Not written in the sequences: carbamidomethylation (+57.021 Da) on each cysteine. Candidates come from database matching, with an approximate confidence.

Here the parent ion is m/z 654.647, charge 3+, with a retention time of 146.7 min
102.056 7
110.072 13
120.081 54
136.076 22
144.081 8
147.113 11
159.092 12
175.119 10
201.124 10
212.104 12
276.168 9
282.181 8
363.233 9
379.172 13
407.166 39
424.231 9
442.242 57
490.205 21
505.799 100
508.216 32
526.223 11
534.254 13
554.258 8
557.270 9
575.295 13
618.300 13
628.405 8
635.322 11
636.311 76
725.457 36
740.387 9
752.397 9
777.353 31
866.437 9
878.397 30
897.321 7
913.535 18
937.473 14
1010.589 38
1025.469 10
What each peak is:
  175.119 y1
  276.168 y2
  534.254 y4
  777.353 y6
  878.397 y7
  1025.469 y8
  554.258 b5
  752.397 b7
  866.437 b8
  937.473 b9
  102.056 immonium E
  110.072 immonium H
  120.081 immonium F
  159.092 immonium W
Call: SDHLTVVNAFTGWEETR
Confidence: 99%
Modifications: none
Elemental formula: C86H128N24O29
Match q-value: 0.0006
Protein match: ATP-dependent DNA/RNA helicase DHX36 (DHX36, A0A1D5PHB6)
Position in protein: 733-749
Protein's organism: Gallus gallus
Stretches of unproven order: S1-T5, G12-W13

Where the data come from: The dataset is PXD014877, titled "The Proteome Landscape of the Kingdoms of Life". Experimental condition: organism: Gallus gallus; fraction: high-pH fraction 7. Cleavage enzyme: trypsin. Recorded with HCD fragmentation (instrument: Q Exactive).